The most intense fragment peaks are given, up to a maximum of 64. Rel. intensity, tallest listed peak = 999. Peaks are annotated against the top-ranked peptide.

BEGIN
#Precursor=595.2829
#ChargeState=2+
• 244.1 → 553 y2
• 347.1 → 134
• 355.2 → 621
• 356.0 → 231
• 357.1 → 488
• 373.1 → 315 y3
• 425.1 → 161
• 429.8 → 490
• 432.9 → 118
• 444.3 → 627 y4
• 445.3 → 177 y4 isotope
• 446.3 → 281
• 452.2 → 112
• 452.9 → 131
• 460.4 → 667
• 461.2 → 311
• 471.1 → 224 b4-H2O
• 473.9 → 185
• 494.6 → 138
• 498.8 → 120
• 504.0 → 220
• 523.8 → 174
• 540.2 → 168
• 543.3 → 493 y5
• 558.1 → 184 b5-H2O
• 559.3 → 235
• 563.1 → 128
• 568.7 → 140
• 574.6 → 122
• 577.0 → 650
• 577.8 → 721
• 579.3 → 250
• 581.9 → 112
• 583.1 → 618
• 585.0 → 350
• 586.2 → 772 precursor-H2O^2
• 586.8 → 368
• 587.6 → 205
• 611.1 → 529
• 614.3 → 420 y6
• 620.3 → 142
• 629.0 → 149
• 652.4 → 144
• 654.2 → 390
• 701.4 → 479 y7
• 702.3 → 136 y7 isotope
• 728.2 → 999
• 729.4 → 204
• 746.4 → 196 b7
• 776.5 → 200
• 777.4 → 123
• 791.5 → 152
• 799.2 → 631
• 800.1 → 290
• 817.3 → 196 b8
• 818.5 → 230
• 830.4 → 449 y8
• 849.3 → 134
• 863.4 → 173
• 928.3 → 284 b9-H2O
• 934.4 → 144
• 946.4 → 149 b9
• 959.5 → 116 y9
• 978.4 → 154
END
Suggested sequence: ETEESAVAEPK - firm
Mods: none | Monoisotopic mass: 1188.5510 Da | Precursor error: +0.2 ppm | Intensity explained: 30% | Bond coverage: 8 of 10 | Source protein: Uncharacterized protein (KP509_37G060700, A0A8T2Q9V6) | Neutral mass: 1188.551 Da

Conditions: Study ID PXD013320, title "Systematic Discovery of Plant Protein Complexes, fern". Sample species: Ceratopteris richardii. Sample conditions: run type: fraction series; material: frond extract; extract: native extract, size exclusion chromatography. Protein cleavage by trypsin. Measurements were performed with Orbitrap Fusion as the instrument. Fragment masses are of low resolution, good to about 0.5 m/z.